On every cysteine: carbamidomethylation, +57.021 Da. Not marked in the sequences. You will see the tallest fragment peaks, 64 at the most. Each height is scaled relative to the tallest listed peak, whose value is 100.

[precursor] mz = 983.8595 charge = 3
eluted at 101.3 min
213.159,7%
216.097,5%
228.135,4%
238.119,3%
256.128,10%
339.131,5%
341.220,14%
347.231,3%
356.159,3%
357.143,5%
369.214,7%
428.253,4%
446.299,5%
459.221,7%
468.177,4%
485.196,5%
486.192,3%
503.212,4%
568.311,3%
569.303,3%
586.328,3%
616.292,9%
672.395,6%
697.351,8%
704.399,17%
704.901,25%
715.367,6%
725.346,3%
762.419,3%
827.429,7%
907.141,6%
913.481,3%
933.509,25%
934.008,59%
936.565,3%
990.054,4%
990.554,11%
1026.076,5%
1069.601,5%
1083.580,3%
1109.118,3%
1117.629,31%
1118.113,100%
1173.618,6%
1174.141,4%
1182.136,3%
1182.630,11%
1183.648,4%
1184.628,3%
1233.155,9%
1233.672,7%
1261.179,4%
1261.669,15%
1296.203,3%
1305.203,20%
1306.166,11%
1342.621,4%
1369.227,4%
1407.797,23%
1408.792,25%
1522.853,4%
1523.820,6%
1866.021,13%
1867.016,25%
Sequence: LVQSGTEPSALPFVDPN[Deamidated]SRPLAPEVSIK [fairly high]
PTMs: deamidation on N17
Molecular formula: C132H213N33O43
Precursor error: +2.4 ppm
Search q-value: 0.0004
Precursor neutral mass: 2948.557 Da
Order not fixed by the main ion series: L1-V2, P12-V14, P16-A22, P23-E24, S26-K28
Explained peaks:
213.159,7% = b2+
216.097,5% = ?
228.135,4% = internal VQ
238.119,3% = ?
256.128,10% = ?
339.131,5% = ?
341.220,14% = b3+
347.231,3% = y3+
356.159,3% = ?
357.143,5% = ?
369.214,7% = internal PSAL
428.253,4% = b4+
446.299,5% = y4+
459.221,7% = ?
468.177,4% = ?
485.196,5% = ?
486.192,3% = ?
503.212,4% = ?
568.311,3% = b6-H2O+
569.303,3% = b6-NH3+
586.328,3% = b6+
616.292,9% = ?
672.395,6% = y6+
697.351,8% = b7-H2O+
704.399,17% = ?
704.901,25% = y13++
715.367,6% = b7+
725.346,3% = ?
762.419,3% = y14++
827.429,7% = ?
907.141,6% = ?
913.481,3% = ?
933.509,25% = ?
934.008,59% = y17++
936.565,3% = y9-NH3+
990.054,4% = ?
990.554,11% = y18++
1026.076,5% = y19++
1069.601,5% = y20++
1083.580,3% = b11+
1109.118,3% = y21-H2O++
1117.629,31% = ?
1118.113,100% = y21++
1173.618,6% = y22-H2O++
1174.141,4% = y22-NH3++
1182.136,3% = ?
1182.630,11% = y22++
1183.648,4% = ?
1184.628,3% = ?
1233.155,9% = y23++
1233.672,7% = ?
1261.179,4% = ?
1261.669,15% = y24++
1296.203,3% = y25-H2O++
1305.203,20% = y25++
1306.166,11% = ?
1342.621,4% = ?
1369.227,4% = y26++
1407.797,23% = ?
1408.792,25% = y13+
1522.853,4% = ?
1523.820,6% = y14+
1866.021,13% = ?
1867.016,25% = y17+

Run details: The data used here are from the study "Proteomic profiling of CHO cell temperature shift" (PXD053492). The sample originates from Cricetulus griseus. The study asks how lowering culture temperature changes the proteome of a monoclonal antibody-producing CHO-K1 cell line. Shake-flask cultures were grown at 37 °C, and after 48 h some flasks were shifted to 31 °C while the others stayed at 37 °C. Cells were sampled for label-free LC-MS/MS proteomics. The digestion used trypsin. The measurements used Orbitrap Eclipse as the mass spectrometer and HCD for fragmentation.